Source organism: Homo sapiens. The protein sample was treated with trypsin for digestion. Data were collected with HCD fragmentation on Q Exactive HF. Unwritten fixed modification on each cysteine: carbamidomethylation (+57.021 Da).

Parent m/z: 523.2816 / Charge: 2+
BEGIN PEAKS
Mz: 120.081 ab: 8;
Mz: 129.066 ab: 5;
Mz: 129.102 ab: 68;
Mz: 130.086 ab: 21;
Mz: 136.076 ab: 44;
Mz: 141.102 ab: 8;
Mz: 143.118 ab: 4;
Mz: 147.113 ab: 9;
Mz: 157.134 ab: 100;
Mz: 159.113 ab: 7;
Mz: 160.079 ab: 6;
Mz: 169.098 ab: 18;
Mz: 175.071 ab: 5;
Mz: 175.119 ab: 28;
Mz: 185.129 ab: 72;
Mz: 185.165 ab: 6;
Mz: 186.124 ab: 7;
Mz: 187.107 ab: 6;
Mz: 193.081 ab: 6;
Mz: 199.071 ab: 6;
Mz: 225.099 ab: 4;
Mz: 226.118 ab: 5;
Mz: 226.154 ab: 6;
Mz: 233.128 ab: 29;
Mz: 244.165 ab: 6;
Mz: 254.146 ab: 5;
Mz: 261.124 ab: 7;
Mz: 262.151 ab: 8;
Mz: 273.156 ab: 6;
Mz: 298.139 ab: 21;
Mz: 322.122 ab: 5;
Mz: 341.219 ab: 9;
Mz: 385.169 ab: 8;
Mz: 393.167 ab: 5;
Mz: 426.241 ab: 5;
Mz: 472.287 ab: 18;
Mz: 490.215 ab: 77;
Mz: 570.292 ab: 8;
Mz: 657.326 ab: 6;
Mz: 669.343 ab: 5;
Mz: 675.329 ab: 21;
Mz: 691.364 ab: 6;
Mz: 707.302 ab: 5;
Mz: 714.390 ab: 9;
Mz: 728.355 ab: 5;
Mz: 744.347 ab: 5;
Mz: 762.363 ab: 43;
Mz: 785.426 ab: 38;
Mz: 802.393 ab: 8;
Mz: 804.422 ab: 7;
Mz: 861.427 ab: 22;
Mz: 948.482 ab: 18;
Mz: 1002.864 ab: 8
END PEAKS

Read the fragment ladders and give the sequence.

Precursor at m/z 523.2816 and 2+, hence neutral mass 1044.549 Da.

Stepping through the y ions from the C-terminus, beginning from water plus a proton (19.018):
y2 193.081: +174.063 = a mass that would fit S + S
y3 322.122: +129.041 = E
y4 393.167: +71.045 = A
y5 490.215: +97.048 = P
y7 675.329: +185.114 = a mass that would fit G + K
y8 762.363: +87.034 = S
y9 861.427: +99.064 = V
Gap from the last y ion to MH+: 184.13 = a mass that would fit A + L/I

Together the steps give [gap 184.13]VS[gap 185.114]PAE[gap 174.063], with each open stretch written as its mass.

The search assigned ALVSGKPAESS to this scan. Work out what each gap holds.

184.13 Da is AL, whose residues add up to 184.121.
185.114 Da is GK, whose residues add up to 185.116.
174.063 Da is SS, whose residues add up to 174.064.
Its calculated mass is 1044.545 Da, and the precursor gives 1044.549.

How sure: firm
Peak annotations:
| m/z | ion |
|---|---|
| 157.134 | a2 |
| 490.215 | y5 |
| 185.129 | b2 |
| 762.363 | y8 |
| 861.427 | y9 |
| 298.139 | PAE internal |
| 675.329 | y7 |
| 169.098 | PA internal |
| 141.102 | PA-CO internal |
| 385.169 | PAES internal |
| 186.124 | GK internal |
| 159.113 | VS-CO internal |
| 187.107 | VS internal |
| 273.156 | SGK internal |
| 193.081 | y2 |
| 657.326 | y7-H2O |
| 226.154 | KP internal |
| 175.071 | y2-H2O |
| 322.122 | y3 |
| 393.167 | y4 |
| 744.347 | y8-H2O |